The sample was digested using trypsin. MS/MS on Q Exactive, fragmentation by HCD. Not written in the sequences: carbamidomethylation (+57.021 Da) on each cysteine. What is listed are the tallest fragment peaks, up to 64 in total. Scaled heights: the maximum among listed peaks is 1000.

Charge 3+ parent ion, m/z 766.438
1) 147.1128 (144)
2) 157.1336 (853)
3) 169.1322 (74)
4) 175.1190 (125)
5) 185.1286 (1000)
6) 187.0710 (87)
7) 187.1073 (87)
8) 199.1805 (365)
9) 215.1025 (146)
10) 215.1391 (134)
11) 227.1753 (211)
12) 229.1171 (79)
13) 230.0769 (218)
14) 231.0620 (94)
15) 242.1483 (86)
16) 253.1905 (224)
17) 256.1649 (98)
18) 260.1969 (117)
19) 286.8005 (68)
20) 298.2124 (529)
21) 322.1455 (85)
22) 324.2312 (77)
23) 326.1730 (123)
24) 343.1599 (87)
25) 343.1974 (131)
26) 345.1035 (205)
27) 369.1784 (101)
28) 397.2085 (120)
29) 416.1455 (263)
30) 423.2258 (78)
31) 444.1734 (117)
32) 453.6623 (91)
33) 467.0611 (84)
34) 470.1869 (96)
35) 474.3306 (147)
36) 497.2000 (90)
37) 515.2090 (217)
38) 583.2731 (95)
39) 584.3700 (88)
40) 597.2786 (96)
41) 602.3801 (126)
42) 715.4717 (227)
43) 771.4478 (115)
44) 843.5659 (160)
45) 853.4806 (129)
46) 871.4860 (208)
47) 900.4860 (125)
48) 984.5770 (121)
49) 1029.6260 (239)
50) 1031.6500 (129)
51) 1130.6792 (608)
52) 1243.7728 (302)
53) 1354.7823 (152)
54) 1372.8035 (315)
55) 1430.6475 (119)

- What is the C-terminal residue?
  Lysine [K].

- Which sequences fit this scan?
  ALILADDNVEITADKLQTLIK
Probability correct: 0.99

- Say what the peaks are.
  147.11 y_1; 260.20 y_2; 474.33 y_4; 715.47 y_6; 843.57 y_7; 1029.63 y_9; 1130.68 y_10; 1243.77 y_11; 1372.80 y_12; 185.13 b_2; 298.21 b_3; 1354.78 y_12-H2O; 157.13 a_2; 187.07 internal AD; 199.18 internal LI-CO; 215.14 internal IT; 227.18 internal LI; 229.12 internal VE; 230.08 internal DN; 231.06 internal DD; 242.15 internal LQ; 343.16 internal NVE; 343.20 internal LQT; 345.10 internal DDN; 444.17 internal DDNV

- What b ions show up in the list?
  b2 and b3.

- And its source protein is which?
  Large ribosomal subunit protein P1 (MMYC01_201111, A0A175WEH6), residues 12 to 32.